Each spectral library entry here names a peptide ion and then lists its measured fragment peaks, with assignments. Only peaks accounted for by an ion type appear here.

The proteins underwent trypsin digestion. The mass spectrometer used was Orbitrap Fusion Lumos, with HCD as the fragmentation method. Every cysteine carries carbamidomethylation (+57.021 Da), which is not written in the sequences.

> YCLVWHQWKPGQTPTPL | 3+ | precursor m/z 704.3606
110.071 (3.9) (imm H), 136.076 (28.3) (imm Y), 159.093 (6.4) (imm W), 171.113 (3.3) (int(TP-CO)), 181.098 (16.6) (int(TP-H2O)), 199.109 (3.5) (int(TP)), 229.155 (100.0) (y2+), 266.125 (3.2) (int(HQ)), 283.141 (8.9) (int(PGQ)), 296.109 (4.9) (a2+),
324.103 (20.7) (b2+), 324.146 (4.3) (int(WH)), 384.190 (7.2) (int(PGQT)), 437.186 (14.8) (b3+), 452.207 (6.1) (int(WHQ)), 536.259 (4.3) (b4+), 722.337 (1.7) (b5+), 810.436 (4.2) (y8+), 859.393 (5.5) (b6+), 933.454 (1.5) (b15-NH3++),
987.452 (6.3) (b7+), 1173.523 (6.1) (b8+), 1301.643 (1.5) (b9+)
Probability correct: 99%